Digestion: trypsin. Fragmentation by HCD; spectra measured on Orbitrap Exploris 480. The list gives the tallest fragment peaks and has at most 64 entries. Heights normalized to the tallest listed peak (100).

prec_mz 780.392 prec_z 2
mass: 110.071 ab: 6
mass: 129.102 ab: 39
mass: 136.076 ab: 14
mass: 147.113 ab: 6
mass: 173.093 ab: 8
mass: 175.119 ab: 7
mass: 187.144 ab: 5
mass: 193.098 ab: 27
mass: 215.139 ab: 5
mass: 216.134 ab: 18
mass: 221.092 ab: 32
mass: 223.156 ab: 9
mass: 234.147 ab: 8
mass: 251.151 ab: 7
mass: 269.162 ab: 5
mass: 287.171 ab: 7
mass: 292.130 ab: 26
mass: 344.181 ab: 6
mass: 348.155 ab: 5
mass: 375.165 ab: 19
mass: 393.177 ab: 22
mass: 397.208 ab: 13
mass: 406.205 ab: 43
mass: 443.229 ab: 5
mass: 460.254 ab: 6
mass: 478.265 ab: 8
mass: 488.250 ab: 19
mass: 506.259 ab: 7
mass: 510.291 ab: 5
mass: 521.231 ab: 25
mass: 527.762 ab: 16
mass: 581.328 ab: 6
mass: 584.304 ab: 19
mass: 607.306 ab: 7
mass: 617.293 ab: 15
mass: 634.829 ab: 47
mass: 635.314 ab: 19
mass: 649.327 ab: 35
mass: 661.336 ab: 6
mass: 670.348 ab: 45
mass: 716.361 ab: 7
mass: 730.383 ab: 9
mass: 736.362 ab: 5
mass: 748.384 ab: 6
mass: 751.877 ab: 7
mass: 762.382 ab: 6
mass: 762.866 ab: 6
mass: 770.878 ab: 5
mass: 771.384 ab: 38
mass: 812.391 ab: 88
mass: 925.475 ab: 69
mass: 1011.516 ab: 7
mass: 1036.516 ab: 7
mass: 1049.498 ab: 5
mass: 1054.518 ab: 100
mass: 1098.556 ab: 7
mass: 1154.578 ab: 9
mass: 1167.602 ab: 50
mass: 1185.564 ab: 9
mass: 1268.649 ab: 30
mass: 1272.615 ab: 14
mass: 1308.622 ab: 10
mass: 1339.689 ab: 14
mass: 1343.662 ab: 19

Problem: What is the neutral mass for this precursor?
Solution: The expression (m/z − 1.00728) × 2 evaluates to 1558.769 Da.

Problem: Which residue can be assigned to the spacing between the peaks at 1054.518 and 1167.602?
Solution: They sit 113.084 apart, and that matches leucine or isoleucine (L/I) (residue mass 113.084).

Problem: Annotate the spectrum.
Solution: Y immonium (136.076), int AT (173.093), y1+ (175.119), int TL-CO (187.144), a2+ (193.098), int TL (215.139), b2+ (221.092), b3+ (292.130), int TLE (344.181), b4-H2O+ (375.165), b4+ (393.177), y4+ (406.205), a5+ (478.265), b5-H2O+ (488.250), b5+ (506.259), y5+ (521.231), y9++ (527.762), y10++ (584.304), b6-H2O+ (617.293), y11++ (634.829), y6+ (649.327), y12-H2O++ (661.336), y12++ (670.348), b7-H2O+ (730.383), b7+ (748.384), y13++ (751.877), prec-H2O++ (771.384), y7+ (812.391), y8+ (925.475), y9-H2O+ (1036.516), y9+ (1054.518), b10+ (1154.578), y10+ (1167.602), y11+ (1268.649), y12+ (1339.689)

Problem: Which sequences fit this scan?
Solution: GYATLEIYKDGSSR
Estimated probability: 99%
Other contenders: nothing close

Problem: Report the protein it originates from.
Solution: Metallophosphoesterase (Celly_1626, F0RAA6, Cellulophaga lytica), residues 344 to 357.

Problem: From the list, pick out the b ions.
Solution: b2, b3, b4, b5, b7 and b10.

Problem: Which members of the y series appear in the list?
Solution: y1, y4, y5, y6, y7, y8, y9, y10, y11, y12 and y13.

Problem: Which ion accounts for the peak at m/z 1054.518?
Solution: For m/z 1054.518, the assignment is y9+: the last 9 residues (EIYKDGSSR), charge 1+.